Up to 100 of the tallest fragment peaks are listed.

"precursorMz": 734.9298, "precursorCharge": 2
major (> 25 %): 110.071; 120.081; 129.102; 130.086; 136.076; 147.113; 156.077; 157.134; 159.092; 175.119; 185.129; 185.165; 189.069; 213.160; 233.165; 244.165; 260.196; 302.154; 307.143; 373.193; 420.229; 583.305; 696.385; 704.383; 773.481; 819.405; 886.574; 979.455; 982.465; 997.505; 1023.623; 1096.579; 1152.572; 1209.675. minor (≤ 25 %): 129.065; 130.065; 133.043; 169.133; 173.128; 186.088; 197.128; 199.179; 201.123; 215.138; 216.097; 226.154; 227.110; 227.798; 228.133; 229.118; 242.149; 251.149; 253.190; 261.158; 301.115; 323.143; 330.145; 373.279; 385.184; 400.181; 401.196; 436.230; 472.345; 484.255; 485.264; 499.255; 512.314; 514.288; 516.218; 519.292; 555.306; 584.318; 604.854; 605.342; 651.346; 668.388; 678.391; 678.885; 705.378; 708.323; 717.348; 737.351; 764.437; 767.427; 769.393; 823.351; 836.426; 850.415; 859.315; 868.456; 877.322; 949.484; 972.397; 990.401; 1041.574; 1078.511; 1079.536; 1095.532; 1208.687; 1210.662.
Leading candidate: LFGQHLATEVILK - 0.99
PTMs: none
Precursor error: +0.1 ppm
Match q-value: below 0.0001
Stretches of unproven order: G3-Q4
Fragment matches: 110.07 [H immonium], 120.08 [F immonium], 129.10 [y1-18], 130.09 [y1-17], 147.11 [y1], 233.17 [a2], 260.20 [y2], 261.16 [b2], 373.28 [y3], 436.23 [internal-GQHL], 472.35 [y4], 499.26 [b9^2], 512.31 [y9^2], 555.31 [a5], 583.31 [b5], 604.85 [y11^2], 605.34 [b11^2], 668.39 [a6], 678.39 [y12^2], 696.39 [b6], 767.43 [b7], 773.48 [y7], 868.46 [b8], 886.57 [y8], 997.51 [b9], 1023.62 [y9], 1079.54 [b10-17], 1096.58 [b10], 1208.69 [y11], 1209.68 [b11]

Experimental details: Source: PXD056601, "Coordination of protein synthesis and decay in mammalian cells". Derived from Mus musculus. Proteins were proteolysed with trypsin. Setup: Orbitrap Exploris 480, HCD.